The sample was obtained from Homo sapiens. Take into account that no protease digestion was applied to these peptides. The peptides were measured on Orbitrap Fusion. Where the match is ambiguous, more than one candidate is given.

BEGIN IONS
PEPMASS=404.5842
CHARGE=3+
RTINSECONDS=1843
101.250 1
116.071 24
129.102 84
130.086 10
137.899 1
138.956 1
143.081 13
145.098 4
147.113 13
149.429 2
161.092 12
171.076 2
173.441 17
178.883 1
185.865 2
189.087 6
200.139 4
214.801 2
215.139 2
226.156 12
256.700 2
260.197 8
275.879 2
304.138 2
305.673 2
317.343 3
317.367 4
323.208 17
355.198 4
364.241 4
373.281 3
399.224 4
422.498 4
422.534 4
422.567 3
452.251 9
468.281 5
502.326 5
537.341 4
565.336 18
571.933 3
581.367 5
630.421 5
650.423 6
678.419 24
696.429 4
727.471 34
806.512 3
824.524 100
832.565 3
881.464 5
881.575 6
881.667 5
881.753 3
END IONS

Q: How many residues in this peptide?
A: 11 residues in total.

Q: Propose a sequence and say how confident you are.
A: STAKPPKEILK
How sure: 99%

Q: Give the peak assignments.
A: y(1)-H2O = 129.102, y(1)-NH3 = 130.086, y(1) = 147.113, a(2) = 161.092, b(2)-H2O = 171.076, b(2) = 189.087, y(2) = 260.197, int(KPP) = 323.208, int(PKE) = 355.198, y(6)(2+) = 364.241, y(3) = 373.281, int(PPKE) = 452.251, int(PKEI) = 468.281, y(4) = 502.326, int(PPKEI) = 565.336, int(PKEIL) = 581.367, y(5) = 630.421, int(PPKEIL) = 678.419, y(6) = 727.471, y(7)-H2O = 806.512, y(7) = 824.524

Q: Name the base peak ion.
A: Peak at m/z 824.524, assigned y(7): the last 7 residues (PPKEILK), charge 1+.